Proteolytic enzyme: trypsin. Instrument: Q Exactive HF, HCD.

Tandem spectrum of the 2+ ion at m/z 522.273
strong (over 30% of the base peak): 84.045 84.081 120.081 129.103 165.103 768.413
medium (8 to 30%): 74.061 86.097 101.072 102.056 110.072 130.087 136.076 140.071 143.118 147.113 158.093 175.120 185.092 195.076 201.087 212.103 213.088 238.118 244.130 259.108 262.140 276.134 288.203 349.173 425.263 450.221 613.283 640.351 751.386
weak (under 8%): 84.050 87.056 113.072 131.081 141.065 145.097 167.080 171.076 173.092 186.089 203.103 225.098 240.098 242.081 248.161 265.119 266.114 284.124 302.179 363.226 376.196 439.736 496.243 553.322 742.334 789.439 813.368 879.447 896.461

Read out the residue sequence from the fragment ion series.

Precursor (2+) at m/z 522.273: neutral mass 1042.531 Da.

y fragments, read from the C-terminus, starting with one water and one proton (19.018):
y1 175.120: +156.102 = R
y2 288.203: +113.083 = L/I
y3 425.263: +137.060 = H
y4 553.322: +128.059 = Q
y5 640.351: +87.029 = S
y6 768.413: +128.062 = Q
Intact peptide (MH+) less the final y ion: 275.13 = possibly F + Q, or K + M(+15.99) (order not shown)

The steps fix {275.13}QSQHLR, where a mass stands for residues that they leave open. I and L are not distinguished.

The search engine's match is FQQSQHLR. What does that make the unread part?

- FQ: calculated 275.127, observed 275.13
Whole peptide: calculated 1042.531 Da, measured 1042.531.

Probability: 0.99
What each peak is: immonium F 120.08, y6 768.41, immonium Q-NH3 84.05, immonium L/I 86.10, y1 175.12, y5 640.35, immonium H 110.07, immonium Q 101.07, y3 425.26, b2 276.13, y1-NH3 158.09, y6-NH3 751.39, b2-NH3 259.11, y2 288.20, y4 553.32, a3 376.20, y7-H2O 2+ 439.74, y7-NH3 879.45